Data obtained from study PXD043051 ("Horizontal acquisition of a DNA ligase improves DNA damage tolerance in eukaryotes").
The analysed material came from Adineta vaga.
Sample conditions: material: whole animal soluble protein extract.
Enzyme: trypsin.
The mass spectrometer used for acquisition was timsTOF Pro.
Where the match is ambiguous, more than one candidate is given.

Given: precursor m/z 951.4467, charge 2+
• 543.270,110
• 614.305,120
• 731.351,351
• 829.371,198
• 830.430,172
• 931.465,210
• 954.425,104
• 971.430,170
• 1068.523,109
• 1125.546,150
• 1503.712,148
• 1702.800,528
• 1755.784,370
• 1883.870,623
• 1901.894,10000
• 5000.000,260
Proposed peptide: AQAQNTYGHTVSTC[Carbamidomethyl]HVK (0.99)
PTMs: carbamidomethylation on C14
Chemical formula: C79H124N26O27S
Theoretical neutral mass: 1900.8850 Da
Error: -3.2 ppm
Intensity explained: 89%
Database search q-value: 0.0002
Measured neutral mass: 1900.879 Da
Ions assigned: 543.270 (y4) | 731.351 (y6) | 931.465 (y8) | 971.430 (b9) | 1068.523 (y9) | 1125.546 (y10) | 1503.712 (y13) | 1702.800 (y15) | 1755.784 (b16) | 1901.894 (parent)